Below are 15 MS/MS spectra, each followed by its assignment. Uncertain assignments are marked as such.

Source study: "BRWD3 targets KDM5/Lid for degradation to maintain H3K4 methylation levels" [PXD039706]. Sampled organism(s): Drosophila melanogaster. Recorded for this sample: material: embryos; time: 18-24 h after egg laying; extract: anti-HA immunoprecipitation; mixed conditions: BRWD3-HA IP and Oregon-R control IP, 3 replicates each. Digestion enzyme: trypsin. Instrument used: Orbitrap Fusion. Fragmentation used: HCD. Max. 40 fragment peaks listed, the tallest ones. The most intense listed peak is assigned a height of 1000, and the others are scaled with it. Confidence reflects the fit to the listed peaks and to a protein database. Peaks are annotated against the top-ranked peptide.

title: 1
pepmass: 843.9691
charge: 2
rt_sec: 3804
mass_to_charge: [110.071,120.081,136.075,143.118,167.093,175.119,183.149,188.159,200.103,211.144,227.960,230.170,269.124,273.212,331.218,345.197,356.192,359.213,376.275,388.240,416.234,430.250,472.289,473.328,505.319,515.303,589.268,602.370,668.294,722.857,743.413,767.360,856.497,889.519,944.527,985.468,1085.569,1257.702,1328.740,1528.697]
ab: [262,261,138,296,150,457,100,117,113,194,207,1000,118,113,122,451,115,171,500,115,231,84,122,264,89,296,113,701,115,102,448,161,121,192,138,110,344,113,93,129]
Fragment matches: tag ion (230.170), b1 (345.197), y1 (376.275), a2 (388.240), b2 (416.234), y2 (505.319), b3 (515.303), y3 (602.370), b5 (743.413), b6 (856.497), y7 (944.527), b9 (1085.569)
Candidate: [TMT6plex]-DAVLDLGGDPEK[TMT6plex]
Confidence: high, 99%
Modifications: a TMT 6/10/11-plex tag on the N-terminus and a TMT 6/10/11-plex tag on K12

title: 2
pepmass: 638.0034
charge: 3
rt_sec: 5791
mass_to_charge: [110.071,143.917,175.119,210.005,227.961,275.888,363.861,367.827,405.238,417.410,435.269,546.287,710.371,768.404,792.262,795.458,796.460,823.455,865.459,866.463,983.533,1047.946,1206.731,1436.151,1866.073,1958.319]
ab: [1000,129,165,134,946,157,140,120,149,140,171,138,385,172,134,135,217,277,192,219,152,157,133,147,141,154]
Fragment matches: immonium H (110.071), y1 (175.119), y3 (435.269), b4 (710.371), y6 (768.404), a5 (795.458), b5 (823.455), y7 (865.459)
Candidate: [TMT6plex]-EFFGIHSPFADLFR
Confidence: fairly high, 90%
Modifications: a TMT 6/10/11-plex tag on the N-terminus

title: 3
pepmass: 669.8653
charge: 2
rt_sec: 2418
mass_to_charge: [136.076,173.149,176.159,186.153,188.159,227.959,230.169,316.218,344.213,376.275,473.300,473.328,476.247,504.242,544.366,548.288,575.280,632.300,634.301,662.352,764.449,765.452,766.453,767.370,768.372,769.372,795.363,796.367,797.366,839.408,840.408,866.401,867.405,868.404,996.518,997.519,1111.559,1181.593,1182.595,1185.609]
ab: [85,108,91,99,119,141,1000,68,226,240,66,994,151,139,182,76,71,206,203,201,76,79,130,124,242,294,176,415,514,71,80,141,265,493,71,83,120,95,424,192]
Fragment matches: immonium Y (136.076), tag ion (230.169), a1 (316.218), b1 (344.213), y1 (376.275), y2 (473.328), a2 (476.247), b2 (504.242), y3 (544.366), b3 (575.280), b4 (632.300), y5 (764.449), a5 (767.370), b5 (795.363), b6 (866.401)
Candidate: [TMT6plex]-NC[Carbamidomethyl]AGYAPK[TMT6plex]
Confidence: high, 99%
Modifications: a TMT 6/10/11-plex tag on the N-terminus, carbamidomethylation on C2 and a TMT 6/10/11-plex tag on K8

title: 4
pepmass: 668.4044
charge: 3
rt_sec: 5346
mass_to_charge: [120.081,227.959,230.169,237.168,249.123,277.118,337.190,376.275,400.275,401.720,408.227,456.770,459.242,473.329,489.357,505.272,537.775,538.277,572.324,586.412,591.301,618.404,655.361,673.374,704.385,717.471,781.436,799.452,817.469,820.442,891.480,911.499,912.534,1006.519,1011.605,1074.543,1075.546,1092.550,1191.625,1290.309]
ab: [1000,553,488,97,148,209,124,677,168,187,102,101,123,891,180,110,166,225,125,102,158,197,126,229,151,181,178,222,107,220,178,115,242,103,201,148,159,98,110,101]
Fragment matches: immonium F (120.081), tag ion (230.169), y2++ (237.168), internal TF (249.123), y1 (376.275), b2 (459.242), y2 (473.329), b3 (572.324), y3 (586.412), b4-H2O (655.361), b4 (673.374), b5 (820.442), b6 (891.480), b8-H2O (1074.543), b8-H2O isotope (1075.546), b8 (1092.550), b9 (1191.625)
Candidate: [TMT6plex]-NDLTFANSVLLLPK[TMT6plex]
Confidence: high, 99%
Modifications: a TMT 6/10/11-plex tag on the N-terminus and a TMT 6/10/11-plex tag on K14

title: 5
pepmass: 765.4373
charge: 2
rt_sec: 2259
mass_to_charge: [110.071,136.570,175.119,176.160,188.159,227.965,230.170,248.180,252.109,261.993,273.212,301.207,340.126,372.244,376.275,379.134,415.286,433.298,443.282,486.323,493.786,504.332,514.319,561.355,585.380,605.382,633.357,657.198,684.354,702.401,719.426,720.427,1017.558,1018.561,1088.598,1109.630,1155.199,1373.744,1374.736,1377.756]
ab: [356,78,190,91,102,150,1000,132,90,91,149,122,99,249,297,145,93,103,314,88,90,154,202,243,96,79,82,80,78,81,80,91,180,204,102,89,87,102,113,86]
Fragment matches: tag ion (230.170), a1 (273.212), b1 (301.207), b2 (372.244), y1 (376.275), a3 (415.286), y2 (433.298), b3 (443.282), y3-H2O (486.323), y3 (504.332), b4 (514.319), y4 (605.382), y5-NH3 (702.401), y5 (719.426)
Candidate: [TMT6plex]-AAAAPAENTAGK[TMT6plex]
Confidence: high, 99%
Modifications: a TMT 6/10/11-plex tag on the N-terminus and a TMT 6/10/11-plex tag on K12

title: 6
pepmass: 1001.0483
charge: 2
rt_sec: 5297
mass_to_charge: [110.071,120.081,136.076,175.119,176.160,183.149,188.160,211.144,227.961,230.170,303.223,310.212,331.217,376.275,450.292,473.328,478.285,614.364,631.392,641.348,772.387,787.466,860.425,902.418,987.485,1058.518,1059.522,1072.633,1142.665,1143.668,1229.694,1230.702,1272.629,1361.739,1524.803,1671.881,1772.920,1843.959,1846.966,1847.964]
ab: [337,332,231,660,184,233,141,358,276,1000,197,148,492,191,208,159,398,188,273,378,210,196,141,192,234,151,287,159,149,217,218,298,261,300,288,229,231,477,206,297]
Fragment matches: immonium F (120.081), immonium Y (136.076), y1 (175.119), tag ion (230.170), a1 (303.223), internal VPI (310.212), b1 (331.217), a2 (450.292), b2 (478.285), y5-NH3 (614.364), y5 (631.392), b3 (641.348), b4 (772.387), b7 (987.485), b8 (1058.518), y11 (1142.665), y12 (1229.694), y12 isotope (1230.702)
Candidate: [TMT6plex]-TFYMSAGAVNVPIVFR
Confidence: high, 99%
Modifications: a TMT 6/10/11-plex tag on the N-terminus

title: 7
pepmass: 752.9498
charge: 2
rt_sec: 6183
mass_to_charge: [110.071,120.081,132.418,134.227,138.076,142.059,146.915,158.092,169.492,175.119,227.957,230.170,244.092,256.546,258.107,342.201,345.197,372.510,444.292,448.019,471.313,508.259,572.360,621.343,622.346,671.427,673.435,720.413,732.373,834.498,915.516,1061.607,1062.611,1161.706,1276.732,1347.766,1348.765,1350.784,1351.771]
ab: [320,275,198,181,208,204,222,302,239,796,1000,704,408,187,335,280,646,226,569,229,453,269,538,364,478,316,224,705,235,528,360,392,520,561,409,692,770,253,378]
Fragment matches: y1-NH3 (158.092), y1 (175.119), tag ion (230.170), internal LLD (342.201), b1 (345.197), y4 (444.292), b2 (508.259), b3 (621.343), b4 (720.413), b7 (1061.607), b7 isotope (1062.611)
Candidate: [TMT6plex]-DYLVLLDLVGR
Confidence: high, 99%
Modifications: a TMT 6/10/11-plex tag on the N-terminus

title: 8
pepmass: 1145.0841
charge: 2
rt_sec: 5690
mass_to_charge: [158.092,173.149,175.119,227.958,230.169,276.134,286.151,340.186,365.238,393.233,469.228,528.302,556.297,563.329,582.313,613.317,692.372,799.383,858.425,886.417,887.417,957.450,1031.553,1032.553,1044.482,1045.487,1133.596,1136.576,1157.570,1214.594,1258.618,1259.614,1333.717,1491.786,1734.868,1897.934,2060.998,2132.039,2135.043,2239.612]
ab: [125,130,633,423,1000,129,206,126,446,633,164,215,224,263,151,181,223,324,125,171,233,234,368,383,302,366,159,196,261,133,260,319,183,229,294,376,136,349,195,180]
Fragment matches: y1-NH3 (158.092), y1 (175.119), tag ion (230.169), internal FQ (276.134), y2-NH3 (286.151), internal PLE (340.186), a1 (365.238), b1 (393.233), internal PLEE (469.228), a2 (528.302), b2 (556.297), y4 (563.329), internal PLEEL (582.313), b3 (613.317), y5 (692.372), b5 (799.383), y16-H2O++ (858.425), b6 (886.417), b7 (957.450), y8 (1031.553), y8 isotope (1032.553), b8 (1044.482), b8 isotope (1045.487), precursor-NH3++ (1136.576), b9 (1157.570), b10 (1258.618), b10 isotope (1259.614)
Candidate: [TMT6plex]-YYGGESASITPLEELFQR
Confidence: high, 99%
Modifications: a TMT 6/10/11-plex tag on the N-terminus

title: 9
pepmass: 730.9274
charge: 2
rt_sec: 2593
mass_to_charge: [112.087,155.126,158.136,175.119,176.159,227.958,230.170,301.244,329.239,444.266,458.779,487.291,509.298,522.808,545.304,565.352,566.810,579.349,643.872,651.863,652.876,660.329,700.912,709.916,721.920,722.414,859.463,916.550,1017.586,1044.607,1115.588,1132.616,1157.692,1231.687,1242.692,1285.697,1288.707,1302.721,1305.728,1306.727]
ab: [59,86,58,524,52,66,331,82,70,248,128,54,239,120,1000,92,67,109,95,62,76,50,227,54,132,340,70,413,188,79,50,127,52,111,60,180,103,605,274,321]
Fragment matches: immonium R-NH3 (112.087), y1 (175.119), tag ion (230.170), a1 (301.244), b1 (329.239), b2 (444.266), b4++ (458.779), b5++ (487.291), y7++ (509.298), b6++ (522.808), y5 (545.304), y8++ (566.810), b7++ (579.349), b8++ (643.872), y6 (660.329), precursor-H2O++ (721.920), precursor-NH3++ (722.414), b4 (916.550), y7 (1017.586), b6 (1044.607), y8-NH3 (1115.588), y8 (1132.616), b7 (1157.692)
Candidate: [TMT6plex]-VDK[TMT6plex]DGALER
Confidence: high, 99%
Modifications: a TMT 6/10/11-plex tag on the N-terminus and a TMT 6/10/11-plex tag on K3

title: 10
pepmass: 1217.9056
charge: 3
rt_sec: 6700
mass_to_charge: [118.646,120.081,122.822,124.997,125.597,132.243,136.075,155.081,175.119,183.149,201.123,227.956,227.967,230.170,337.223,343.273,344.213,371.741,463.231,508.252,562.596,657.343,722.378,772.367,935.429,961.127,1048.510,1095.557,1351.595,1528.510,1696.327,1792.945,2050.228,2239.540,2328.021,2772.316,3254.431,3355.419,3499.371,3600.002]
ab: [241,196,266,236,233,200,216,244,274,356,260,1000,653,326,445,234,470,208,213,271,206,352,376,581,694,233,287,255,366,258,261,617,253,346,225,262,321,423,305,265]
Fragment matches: immonium F (120.081), immonium Y (136.075), y1 (175.119), tag ion (230.170), b1 (344.213), y4 (508.252), b4 (657.343), y6 (722.378), b5 (772.367), b6 (935.429), b7 (1048.510), b10 (1351.595)
Candidate: [TMT6plex]-NPTDDYLDGMMNEAPGPINFTM[Oxidation]FLTLFGER
Confidence: medium, 70%
Other contenders: [TMT6plex]-NPTDDYLDGMM[Oxidation]NEAPGPINFTMFLTLFGER - very low, 20%
Too few site-determining ions to place the modification firmly.

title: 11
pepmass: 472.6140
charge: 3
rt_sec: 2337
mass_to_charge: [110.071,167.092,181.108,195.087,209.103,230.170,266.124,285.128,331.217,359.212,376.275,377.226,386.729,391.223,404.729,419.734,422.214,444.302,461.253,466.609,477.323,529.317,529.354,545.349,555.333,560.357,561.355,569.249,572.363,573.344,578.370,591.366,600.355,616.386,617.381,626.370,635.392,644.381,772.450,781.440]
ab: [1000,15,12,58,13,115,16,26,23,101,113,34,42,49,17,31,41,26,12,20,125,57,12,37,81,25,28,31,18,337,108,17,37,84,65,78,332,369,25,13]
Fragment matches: immonium H (110.071), internal HG-CO (167.092), internal AH-CO (181.108), internal HG (195.087), internal AH (209.103), tag ion (230.170), internal AHG (266.124), a1 (331.217), b1 (359.212), y1 (376.275), y5++ (386.729), b5++ (391.223), b6++ (419.734), a2 (444.302), b7-H2O++ (461.253), precursor-H2O+++ (466.609), y2 (477.323), y8++ (529.317), a3 (545.349), b3-H2O (555.333), y3-H2O (560.357), b3 (573.344), y3 (578.370), a4 (616.386), y4-H2O (617.381), b4-H2O (626.370), y4 (635.392), b4 (644.381), y5 (772.450), b5 (781.440)
Candidate: [TMT6plex]-ELTAHGTTK[TMT6plex]
Confidence: high, 99%
Modifications: a TMT 6/10/11-plex tag on the N-terminus and a TMT 6/10/11-plex tag on K9

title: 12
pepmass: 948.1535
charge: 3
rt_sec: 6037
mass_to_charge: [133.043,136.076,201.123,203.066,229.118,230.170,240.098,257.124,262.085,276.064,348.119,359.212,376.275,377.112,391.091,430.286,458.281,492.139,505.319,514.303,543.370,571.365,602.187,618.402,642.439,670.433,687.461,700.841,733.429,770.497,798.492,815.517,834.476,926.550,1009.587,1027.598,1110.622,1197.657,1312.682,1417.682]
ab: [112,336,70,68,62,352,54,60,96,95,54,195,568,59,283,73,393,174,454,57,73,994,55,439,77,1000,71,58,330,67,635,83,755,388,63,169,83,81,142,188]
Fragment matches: immonium C(cam) (133.043), immonium Y (136.076), internal DI-CO (201.123), internal DS (203.066), internal DI (229.118), tag ion (230.170), internal QQ (257.124), internal TC[Carbamidomethyl] (262.085), internal C[Carbamidomethyl]D (276.064), b1 (359.212), y1 (376.275), internal TC[Carbamidomethyl]D (377.112), internal C[Carbamidomethyl]DD (391.091), a2 (430.286), b2 (458.281), internal TC[Carbamidomethyl]DD (492.139), y2 (505.319), a3 (543.370), b3 (571.365), y3 (618.402), a4 (642.439), b4 (670.433), y4 (733.429), a5 (770.497), b5 (798.492), y5 (834.476), b6 (926.550), b7-H2O (1009.587), b7 (1027.598), y7 (1110.622), y8 (1197.657), y9 (1312.682), b10 (1417.682)
Candidate: [TMT6plex]-EVLVQQTC[Carbamidomethyl]DDIDSYITDLEK[TMT6plex]
Confidence: high, 99%
Modifications: a TMT 6/10/11-plex tag on the N-terminus, carbamidomethylation on C8 and a TMT 6/10/11-plex tag on K20

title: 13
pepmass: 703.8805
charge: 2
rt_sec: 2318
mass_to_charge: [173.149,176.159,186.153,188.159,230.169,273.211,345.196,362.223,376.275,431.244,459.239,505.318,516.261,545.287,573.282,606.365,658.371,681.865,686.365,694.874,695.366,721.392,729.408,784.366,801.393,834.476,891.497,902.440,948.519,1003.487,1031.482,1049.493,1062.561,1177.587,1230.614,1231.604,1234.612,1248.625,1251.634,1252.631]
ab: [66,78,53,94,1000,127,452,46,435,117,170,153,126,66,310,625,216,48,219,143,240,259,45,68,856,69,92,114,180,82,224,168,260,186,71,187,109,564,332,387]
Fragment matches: tag ion (230.169), b1 (345.196), y1 (376.275), a2 (431.244), b2 (459.239), y2 (505.318), b3 (516.261), a4 (545.287), b4 (573.282), y3 (606.365), a5 (658.371), b5 (686.365), precursor-H2O++ (694.874), precursor-NH3++ (695.366), y4 (721.392), b6-NH3 (784.366), b6 (801.393), y5 (834.476), y6 (891.497), b7 (902.440), y7 (948.519), a8 (1003.487), b8 (1031.482), y8 (1062.561)
Candidate: [TMT6plex]-DNGGIDTEK[TMT6plex]
Confidence: high, 99%
Modifications: a TMT 6/10/11-plex tag on the N-terminus and a TMT 6/10/11-plex tag on K9

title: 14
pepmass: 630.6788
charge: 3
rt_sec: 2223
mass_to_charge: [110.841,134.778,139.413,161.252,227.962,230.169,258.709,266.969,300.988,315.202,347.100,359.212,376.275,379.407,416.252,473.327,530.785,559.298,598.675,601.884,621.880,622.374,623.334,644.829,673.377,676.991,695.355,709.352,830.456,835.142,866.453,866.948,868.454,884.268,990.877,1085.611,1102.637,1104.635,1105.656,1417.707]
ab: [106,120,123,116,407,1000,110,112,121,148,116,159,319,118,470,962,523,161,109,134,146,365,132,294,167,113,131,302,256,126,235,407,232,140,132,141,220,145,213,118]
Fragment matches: tag ion (230.169), b1 (359.212), y1 (376.275), b3++ (416.252), y2 (473.327), b6++ (530.785), b7++ (559.298), b9++ (644.829), b10++ (709.352), y6 (830.456), b10 (1417.707)
Candidate: [TMT6plex]-EK[TMT6plex]DGGDGNGEPK[TMT6plex]
Confidence: high, 99%
Modifications: a TMT 6/10/11-plex tag on the N-terminus, a TMT 6/10/11-plex tag on K2 and a TMT 6/10/11-plex tag on K12

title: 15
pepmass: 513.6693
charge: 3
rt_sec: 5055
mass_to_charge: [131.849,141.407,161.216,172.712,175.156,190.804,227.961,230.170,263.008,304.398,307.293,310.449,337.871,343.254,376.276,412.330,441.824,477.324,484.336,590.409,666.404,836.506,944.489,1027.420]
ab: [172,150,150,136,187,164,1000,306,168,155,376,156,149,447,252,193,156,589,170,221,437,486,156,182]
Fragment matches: tag ion (230.170), b1 (343.254), y1 (376.276), y2 (477.324), y3 (590.409), b4 (666.404), b6 (836.506)
Candidate: [TMT6plex]-LPPELGLLTK[TMT6plex]
Confidence: high, 99%
Modifications: a TMT 6/10/11-plex tag on the N-terminus and a TMT 6/10/11-plex tag on K10